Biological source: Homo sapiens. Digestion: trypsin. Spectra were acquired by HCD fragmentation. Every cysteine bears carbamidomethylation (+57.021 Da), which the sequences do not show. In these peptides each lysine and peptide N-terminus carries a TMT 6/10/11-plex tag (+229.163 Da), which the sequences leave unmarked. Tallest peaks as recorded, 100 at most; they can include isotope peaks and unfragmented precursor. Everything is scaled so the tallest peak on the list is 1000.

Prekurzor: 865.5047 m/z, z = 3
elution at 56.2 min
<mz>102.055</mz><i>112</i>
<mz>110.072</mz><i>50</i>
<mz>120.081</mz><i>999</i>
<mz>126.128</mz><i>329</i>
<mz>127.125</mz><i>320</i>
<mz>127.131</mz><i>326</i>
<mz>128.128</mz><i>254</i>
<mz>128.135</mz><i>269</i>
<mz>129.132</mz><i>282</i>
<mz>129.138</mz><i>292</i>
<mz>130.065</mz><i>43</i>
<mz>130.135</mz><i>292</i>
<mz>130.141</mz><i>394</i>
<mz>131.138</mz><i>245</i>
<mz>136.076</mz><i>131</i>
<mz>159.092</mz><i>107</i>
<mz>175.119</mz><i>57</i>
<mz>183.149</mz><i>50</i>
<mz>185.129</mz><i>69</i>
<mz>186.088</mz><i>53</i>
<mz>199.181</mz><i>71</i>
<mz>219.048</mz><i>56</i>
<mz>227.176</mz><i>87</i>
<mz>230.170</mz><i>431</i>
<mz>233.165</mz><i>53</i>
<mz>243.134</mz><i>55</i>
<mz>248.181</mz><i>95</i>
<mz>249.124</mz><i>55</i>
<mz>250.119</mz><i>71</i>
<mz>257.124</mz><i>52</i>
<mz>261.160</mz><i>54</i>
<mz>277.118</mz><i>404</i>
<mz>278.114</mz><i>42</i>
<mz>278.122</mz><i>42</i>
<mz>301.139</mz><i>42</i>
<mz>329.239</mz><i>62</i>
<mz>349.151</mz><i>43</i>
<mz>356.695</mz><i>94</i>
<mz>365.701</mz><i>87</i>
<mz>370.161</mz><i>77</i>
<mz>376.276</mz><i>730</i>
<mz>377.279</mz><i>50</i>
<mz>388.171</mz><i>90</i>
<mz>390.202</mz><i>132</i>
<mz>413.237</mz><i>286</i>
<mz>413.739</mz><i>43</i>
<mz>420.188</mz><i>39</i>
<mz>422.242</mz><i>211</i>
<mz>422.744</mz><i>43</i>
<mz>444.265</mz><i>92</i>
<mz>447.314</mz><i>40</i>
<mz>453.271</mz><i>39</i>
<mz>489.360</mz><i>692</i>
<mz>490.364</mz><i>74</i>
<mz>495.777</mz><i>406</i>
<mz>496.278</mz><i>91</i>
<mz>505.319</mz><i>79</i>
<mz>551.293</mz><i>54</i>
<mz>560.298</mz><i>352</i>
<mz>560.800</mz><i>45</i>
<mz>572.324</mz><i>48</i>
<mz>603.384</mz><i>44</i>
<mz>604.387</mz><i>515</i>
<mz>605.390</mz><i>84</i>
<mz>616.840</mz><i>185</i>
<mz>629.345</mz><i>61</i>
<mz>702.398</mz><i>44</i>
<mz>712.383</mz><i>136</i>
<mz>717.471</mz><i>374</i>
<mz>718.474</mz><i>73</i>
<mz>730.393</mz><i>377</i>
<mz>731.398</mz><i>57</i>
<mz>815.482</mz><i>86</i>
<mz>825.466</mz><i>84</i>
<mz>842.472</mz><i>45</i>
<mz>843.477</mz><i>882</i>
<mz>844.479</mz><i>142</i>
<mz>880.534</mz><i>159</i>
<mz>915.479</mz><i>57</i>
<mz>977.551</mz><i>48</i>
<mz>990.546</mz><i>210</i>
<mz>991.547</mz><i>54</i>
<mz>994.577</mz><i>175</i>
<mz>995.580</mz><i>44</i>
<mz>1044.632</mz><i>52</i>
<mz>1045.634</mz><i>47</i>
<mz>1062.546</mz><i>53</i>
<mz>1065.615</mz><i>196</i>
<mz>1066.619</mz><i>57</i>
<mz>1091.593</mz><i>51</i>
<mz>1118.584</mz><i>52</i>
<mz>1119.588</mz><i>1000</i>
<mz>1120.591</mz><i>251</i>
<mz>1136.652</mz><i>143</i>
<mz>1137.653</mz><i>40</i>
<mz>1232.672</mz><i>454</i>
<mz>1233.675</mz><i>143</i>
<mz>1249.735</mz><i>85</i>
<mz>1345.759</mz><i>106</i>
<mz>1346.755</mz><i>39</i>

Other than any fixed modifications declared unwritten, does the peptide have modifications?
None to report.

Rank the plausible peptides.
VDQGTLFELILAANYLDIK
Confidence: 99%

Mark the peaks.
102.055	E immonium
120.081	F immonium
126.128	reporter ion
127.125	reporter ion
127.131	reporter ion
128.128	reporter ion
128.135	reporter ion
129.132	reporter ion
129.138	reporter ion
130.135	reporter ion
130.141	reporter ion
131.138	reporter ion
136.076	Y immonium
185.129	LA internal
186.088	QG internal
199.181	LI-CO internal
227.176	LI internal
230.170	tag ion
233.165	LF-CO internal
243.134	EL internal
249.124	FE-CO internal
250.119	NY-CO internal
257.124	AAN internal
261.160	LF internal
277.118	FE internal
278.114	NY internal
278.122	FE internal isotope
329.239	b1
349.151	ANY internal
376.276	y1
377.279	y1 isotope
390.202	LFE internal
420.188	AANY internal
444.265	b2
489.360	y2
490.364	y2 isotope
572.324	b3
604.387	y3
605.390	y3 isotope
629.345	b4
702.398	a5
712.383	b5-H2O
717.471	y4
718.474	y4 isotope
730.393	b5
731.398	b5 isotope
815.482	a6
825.466	b6-H2O
843.477	b6
844.479	b6 isotope
880.534	y5
977.551	y6-NH3
990.546	b7
991.547	b7 isotope
994.577	y6
995.580	y6 isotope
1065.615	y7
1066.619	y7 isotope
1091.593	a8
1119.588	b8
1120.591	b8 isotope
1136.652	y8
1137.653	y8 isotope
1232.672	b9
1233.675	b9 isotope
1249.735	y9
1345.759	b10
1346.755	b10 isotope

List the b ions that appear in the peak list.
b1, b2, b3, b4, b5, b6, b7, b8, b9 and b10.